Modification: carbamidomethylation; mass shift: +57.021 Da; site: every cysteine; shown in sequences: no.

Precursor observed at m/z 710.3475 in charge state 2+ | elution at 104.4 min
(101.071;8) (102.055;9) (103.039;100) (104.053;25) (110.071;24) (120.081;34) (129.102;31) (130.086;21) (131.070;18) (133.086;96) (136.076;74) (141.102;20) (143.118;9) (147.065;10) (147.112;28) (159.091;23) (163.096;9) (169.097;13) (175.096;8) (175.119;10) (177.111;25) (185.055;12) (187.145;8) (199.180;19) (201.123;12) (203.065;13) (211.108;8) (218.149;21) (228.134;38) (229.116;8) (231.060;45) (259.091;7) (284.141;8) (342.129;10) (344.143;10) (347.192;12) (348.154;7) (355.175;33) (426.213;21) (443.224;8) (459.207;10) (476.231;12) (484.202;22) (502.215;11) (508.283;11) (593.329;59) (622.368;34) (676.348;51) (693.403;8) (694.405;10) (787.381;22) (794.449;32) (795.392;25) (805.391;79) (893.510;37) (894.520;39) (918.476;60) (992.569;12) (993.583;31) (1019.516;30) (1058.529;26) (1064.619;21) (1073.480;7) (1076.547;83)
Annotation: {"147.112": "y1+ +K", "218.149": "y2+ +A", "347.192": "y3+ +E", "476.231": "y4+ +E", "676.348": "y6+ +SL", "805.391": "y7+ +E", "918.476": "y8+ +I", "1019.516": "y9+ +T", "1076.547": "y10+ +G", "231.060": "b2+ +DD", "344.143": "b3+ +L", "502.215": "b5+ +GT", "1073.480": "b10+", "129.102": "y1-H2O+", "130.086": "y1-NH3+", "201.123": "y2-NH3+", "459.207": "y4-NH3+", "787.381": "y7-H2O+", "1058.529": "y10-H2O+", "484.202": "b5-H2O+", "203.065": "a2+", "102.055": "imm E"}
Top hit: DDLGTIESLEEAK
Probability correct: 0.99
Modified residues: none
Formula: C59H98N14O26
Calculated mass: 1418.6777 Da
Intensity explained: 38%
Backbone bonds with an ion: 10 of 12
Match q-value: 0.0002
Measured neutral mass: 1418.680 Da
Cleavage: one end was not made by the enzyme

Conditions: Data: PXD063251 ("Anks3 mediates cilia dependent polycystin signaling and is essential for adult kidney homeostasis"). Sample origin: Mus musculus. The sample: strain: Pkd1 flox/flox; Pax8rtTA; TetOCre; material: primary kidney cell culture; extract: anti-Anks3 immunoprecipitate, 75 kDa gel band. Digestion of the proteins employed trypsin. Mass spectrometer used: Q Exactive Plus.